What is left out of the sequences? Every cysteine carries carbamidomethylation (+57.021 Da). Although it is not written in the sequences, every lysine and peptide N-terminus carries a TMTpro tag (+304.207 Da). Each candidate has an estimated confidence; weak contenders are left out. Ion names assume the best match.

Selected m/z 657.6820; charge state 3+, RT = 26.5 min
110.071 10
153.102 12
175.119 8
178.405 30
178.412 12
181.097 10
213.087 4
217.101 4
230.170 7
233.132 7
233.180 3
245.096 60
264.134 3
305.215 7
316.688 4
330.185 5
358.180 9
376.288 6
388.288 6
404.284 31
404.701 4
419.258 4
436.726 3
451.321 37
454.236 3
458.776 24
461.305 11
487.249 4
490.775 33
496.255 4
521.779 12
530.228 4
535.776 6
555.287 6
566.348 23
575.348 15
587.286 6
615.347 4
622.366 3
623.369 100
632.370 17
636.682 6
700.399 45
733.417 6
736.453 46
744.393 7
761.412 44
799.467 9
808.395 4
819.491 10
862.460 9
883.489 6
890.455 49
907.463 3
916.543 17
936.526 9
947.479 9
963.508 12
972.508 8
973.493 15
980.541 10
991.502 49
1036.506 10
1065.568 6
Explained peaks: {"y1": 451.321, "y2": 566.348, "y3": 623.369, "y4": 736.453, "y5": 883.489, "y6": 980.541, "y6(2+)": 490.775, "b1": 404.284, "b2": 461.305, "b3": 575.348, "b4": 632.370, "b5": 761.412, "b6": 890.455, "b7": 991.502, "y5-CH4SO": 819.491, "y6-CH4SO": 916.543, "y6-NH3": 963.508, "y6-CH4SO(2+)": 458.776, "b4-NH3": 615.347, "b5-NH3": 744.393, "b7-H2O": 973.493, "a1": 376.288, "a5": 733.417, "a6": 862.460, "int PM[Oxidation]-CO": 217.101, "int PM[Oxidation]": 245.096, "int PM[Oxidation]I": 358.180, "int PM[Oxidation]IGD": 530.228, "tag ion": 305.215}
Rank 1: VGNGEETPM[Oxidation]IGDK - 99%
Modifications: oxidation on M9 | Formula: C71[13C]14H141N17[15N]4O29S | Theoretical neutral mass: 1970.0276 Da | Backbone bonds with an ion: 12 of 12 | Protein: Peptidyl-prolyl cis-trans isomerase FKBP5 (FKBP5, Q13451) | Precursor neutral mass: 1970.024 Da | Order not shown by the fragments: none

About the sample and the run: The sample was sourced from Homo sapiens. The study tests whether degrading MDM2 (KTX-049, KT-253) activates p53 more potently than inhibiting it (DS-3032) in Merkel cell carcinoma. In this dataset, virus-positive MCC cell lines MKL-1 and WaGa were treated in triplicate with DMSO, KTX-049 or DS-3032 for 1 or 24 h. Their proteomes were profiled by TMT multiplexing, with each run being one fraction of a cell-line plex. Digestion was done with trypsin. Spectra from Orbitrap Fusion Lumos, fragmentation method HCD.